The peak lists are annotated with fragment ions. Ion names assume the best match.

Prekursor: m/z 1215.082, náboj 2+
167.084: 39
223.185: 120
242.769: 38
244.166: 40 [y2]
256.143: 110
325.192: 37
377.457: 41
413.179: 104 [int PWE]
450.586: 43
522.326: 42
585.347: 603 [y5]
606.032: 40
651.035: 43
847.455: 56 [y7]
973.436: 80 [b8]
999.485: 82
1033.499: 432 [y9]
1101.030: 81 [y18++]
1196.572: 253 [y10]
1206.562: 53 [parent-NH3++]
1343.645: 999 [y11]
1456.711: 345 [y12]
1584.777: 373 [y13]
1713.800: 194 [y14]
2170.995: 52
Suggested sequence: LDFGPWEQIFYGEFDGQRPK
Chance of being right: 0.99
Lower-ranked matches: n/a
Formula: C115H157N27O32 | Monoisotopic mass: 2428.1488 Da | Backbone bonds with an ion: 10 of 19 | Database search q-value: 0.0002 | Species: Nitrososphaera viennensis

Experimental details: organism=Nitrososphaera viennensis EN76. Conditions of this sample: strain: EN76; material: cells; treatment: copper limitation (TETA chelator); time: 13 days; extract: TRIzol protein extract. Proteins were cut into peptides with trypsin. Acquired on Q Exactive Plus. Processing: isotope clusters collapsed and converted to charge 1; other peaks left as measured.